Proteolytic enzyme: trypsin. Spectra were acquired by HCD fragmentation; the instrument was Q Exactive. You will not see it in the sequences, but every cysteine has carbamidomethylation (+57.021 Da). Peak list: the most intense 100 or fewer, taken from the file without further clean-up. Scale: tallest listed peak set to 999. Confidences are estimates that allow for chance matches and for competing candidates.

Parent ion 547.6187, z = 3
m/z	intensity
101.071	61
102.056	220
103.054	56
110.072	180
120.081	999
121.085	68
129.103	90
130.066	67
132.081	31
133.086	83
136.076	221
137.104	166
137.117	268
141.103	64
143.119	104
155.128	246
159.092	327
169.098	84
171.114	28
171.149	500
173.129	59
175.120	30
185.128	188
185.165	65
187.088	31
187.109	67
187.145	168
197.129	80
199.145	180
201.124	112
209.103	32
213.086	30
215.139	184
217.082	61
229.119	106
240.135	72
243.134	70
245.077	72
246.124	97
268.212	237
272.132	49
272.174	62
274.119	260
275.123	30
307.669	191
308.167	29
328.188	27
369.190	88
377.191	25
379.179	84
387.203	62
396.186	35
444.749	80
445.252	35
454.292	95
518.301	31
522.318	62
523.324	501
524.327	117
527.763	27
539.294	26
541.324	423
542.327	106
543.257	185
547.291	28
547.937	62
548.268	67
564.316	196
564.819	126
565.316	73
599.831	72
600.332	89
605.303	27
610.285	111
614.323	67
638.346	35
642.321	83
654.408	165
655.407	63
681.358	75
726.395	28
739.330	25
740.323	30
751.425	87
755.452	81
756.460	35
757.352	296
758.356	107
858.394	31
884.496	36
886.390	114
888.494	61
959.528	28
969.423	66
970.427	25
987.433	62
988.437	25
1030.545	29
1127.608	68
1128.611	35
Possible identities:
  FNR(+10.01)DVDETISWIK(+8.01): 0.99
Modified residues: a heavy SILAC label on R3 and a heavy SILAC label on K13 | Formula: C61[13C]12H111N13[15N]6O23 | Precursor mass error: +1.1 ppm | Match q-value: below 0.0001 | From protein: Spectrin alpha chain, non-erythrocytic 1 (SPTAN1, Q13813) | Precursor neutral mass: 1639.834 Da
Peak annotations:
y1 +K(+8.01)	155.13
y2 +I	268.21
y3 +W	454.29
y4 +S	541.32
y5 +I	654.41
y6 +T	755.45
y7 +E	884.50
b4	543.26
b4^2+	272.13
b5 +V	642.32
b6 +D	757.35
b6^2+	379.18
b7 +E	886.39
b8 +T	987.43
y1-H2O	137.12
y11-H2O^2+	681.36
b6-NH3	740.32
b8-H2O	969.42
a7	858.39
internal-ISW-H2O	369.19
internal-ISW	387.20
internal-NR(+10.01)D	396.19
imm. E	102.06
imm. F	120.08
imm. W	159.09
imm. F isotope	121.09
y4 isotope	542.33
y5 isotope	655.41
y6 isotope	756.46
b6 isotope	758.36
b8-H2O isotope	970.43
b8 isotope	988.44